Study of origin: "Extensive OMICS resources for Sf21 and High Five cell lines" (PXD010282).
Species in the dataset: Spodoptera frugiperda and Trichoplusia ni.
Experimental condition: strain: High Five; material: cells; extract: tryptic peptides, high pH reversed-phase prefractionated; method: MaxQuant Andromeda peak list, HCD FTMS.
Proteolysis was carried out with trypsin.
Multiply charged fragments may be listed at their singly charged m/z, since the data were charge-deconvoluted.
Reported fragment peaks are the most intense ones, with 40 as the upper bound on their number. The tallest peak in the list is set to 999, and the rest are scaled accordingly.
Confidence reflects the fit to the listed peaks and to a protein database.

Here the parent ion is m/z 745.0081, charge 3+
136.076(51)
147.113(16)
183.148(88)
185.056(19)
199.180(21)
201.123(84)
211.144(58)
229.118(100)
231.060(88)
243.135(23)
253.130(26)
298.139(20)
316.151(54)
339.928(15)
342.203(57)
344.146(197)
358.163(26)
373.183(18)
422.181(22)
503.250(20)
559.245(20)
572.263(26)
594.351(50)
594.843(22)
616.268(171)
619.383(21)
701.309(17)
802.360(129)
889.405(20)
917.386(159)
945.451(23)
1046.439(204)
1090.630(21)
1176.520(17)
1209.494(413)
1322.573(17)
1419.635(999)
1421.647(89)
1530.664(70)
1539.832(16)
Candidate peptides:
- DDIIDLEPLYEDSVGHC(+57.02)SR | almost certain, 99%
PTMs: carbamidomethylation on C17; Calculated monoisotopic mass: 2232.0005 Da; Matched intensity: 89%; Protein match: Nuclear pore membrane glycoprotein 210 (LOC113491631, A0A7E5V897); Location: 59-77; Taxon: Trichoplusia ni
Marked peaks:
136.076	Imm-Y
183.148	int. PL-CO
201.123	int. DI-CO
211.144	int. PL
229.118	int. DI
231.060	b2
243.135	int. LE
316.151	a3
342.203	int. DII
344.146	b3
358.163	y6 2+
422.181	y3
503.250	int. EPLY
559.245	y4
572.263	b5
616.268	y5
701.309	y12-H2O 2+
802.360	y7
917.386	y8
945.451	y16 2+
1046.439	y9
1209.494	y10
1322.573	y11
1419.635	y12
1530.664	y13-H2O